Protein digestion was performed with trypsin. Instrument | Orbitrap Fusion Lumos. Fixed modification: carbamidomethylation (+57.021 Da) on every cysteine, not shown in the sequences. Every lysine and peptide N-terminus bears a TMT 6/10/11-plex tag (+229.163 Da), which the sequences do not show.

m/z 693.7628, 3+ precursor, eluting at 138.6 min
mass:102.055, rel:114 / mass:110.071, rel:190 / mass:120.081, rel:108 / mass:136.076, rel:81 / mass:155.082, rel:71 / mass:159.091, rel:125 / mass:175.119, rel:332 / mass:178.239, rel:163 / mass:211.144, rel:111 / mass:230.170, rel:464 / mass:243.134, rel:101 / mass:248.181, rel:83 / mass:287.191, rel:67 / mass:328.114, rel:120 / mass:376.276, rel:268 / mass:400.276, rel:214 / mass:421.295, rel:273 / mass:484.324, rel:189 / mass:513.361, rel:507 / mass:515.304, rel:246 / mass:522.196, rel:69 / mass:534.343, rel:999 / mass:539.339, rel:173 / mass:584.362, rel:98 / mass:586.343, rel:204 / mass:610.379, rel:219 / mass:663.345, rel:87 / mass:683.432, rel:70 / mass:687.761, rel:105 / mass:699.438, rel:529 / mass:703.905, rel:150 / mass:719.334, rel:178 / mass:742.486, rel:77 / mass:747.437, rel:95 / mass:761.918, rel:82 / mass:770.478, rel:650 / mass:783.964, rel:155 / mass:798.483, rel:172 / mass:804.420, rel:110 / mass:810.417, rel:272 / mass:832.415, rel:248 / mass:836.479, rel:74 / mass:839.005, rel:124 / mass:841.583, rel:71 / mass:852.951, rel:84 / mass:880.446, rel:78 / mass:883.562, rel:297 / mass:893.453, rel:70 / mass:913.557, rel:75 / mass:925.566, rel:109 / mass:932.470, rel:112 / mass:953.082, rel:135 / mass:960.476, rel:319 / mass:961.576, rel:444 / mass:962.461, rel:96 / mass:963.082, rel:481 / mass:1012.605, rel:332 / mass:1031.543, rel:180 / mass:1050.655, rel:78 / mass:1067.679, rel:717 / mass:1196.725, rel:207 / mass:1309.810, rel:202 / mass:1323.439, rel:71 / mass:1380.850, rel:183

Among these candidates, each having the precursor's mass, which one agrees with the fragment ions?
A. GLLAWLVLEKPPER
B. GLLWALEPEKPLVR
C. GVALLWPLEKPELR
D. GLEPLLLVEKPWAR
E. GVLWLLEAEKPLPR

Answer: B

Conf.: confident, 99%
Ions assigned: y1 = 175.119 | y4 = 484.324 | y5 = 841.583 | y5++ = 421.295 | y7 = 1067.679 | y7++ = 534.343 | y8 = 1196.725 | y9 = 1309.810 | y10 = 1380.850 | y11++ = 783.964 | b1 = 287.191 | b2 = 400.276 | b3 = 513.361 | b4 = 699.438 | b5 = 770.478 | b6 = 883.562 | b7 = 1012.605 | b10++ = 798.483 | b13++ = 953.082 | y7-NH3 = 1050.655 | a5 = 742.486 | p-H2O+++ = 687.761 | internal PL = 211.144 | internal LE = 243.134 | internal PEK = 584.362 | imm(E) = 102.055 | imm(W) = 159.091 | tag ion = 230.170